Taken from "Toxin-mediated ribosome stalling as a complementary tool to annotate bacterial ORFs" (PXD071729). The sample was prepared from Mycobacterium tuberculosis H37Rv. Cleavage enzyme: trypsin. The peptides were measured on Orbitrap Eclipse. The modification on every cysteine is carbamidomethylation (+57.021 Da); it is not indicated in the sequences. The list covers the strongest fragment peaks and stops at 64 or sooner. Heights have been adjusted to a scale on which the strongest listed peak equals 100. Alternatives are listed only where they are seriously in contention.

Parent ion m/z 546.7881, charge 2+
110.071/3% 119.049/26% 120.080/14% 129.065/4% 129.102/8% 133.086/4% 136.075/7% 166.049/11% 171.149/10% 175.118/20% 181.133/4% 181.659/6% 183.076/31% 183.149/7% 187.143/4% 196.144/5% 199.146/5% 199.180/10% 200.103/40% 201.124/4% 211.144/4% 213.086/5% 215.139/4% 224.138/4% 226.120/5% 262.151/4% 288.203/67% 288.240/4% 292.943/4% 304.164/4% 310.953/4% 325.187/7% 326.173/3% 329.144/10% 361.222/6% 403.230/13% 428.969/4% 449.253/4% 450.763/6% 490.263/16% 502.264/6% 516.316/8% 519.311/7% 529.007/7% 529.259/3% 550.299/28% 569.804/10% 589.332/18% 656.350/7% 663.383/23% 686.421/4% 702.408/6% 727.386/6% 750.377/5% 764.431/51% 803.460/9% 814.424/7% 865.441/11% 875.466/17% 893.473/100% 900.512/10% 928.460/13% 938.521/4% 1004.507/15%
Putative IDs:
* AQETLFDLR (prob. 99%)
Modified residues: none
Calculated monoisotopic mass: 1091.5611 Da
Explained intensity: 57%
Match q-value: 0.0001
From protein: Uncharacterized protein Rv2567 (Rv2567, P9WL97)
Neutral mass: 1091.562 Da
Order not fixed by the main ion series: A1-Q2
Fragment assignments: 893.473 y7+ | 288.203 y2+ | 764.431 y6+ | 200.103 b2+ | 183.076 b2-NH3+ | 550.299 y4+ | 663.383 y5+ | 175.118 y1+ | 875.466 y7-H2O+ | 1004.507 y8-NH3+ | 120.080 immonium F | 403.230 y3+ | 329.144 b3+ | 502.264 y8-H2O++ | 215.139 internal TL | 187.143 internal TL-CO
Apparently also in the isolation window: KVPQVSTPTLVEVSR (3+, m/z 547.32): 262.151 y2+ | 361.222 y3+ | 490.263 y4+ | 589.332 y5+ | 803.460 y7+ | 900.512 y8+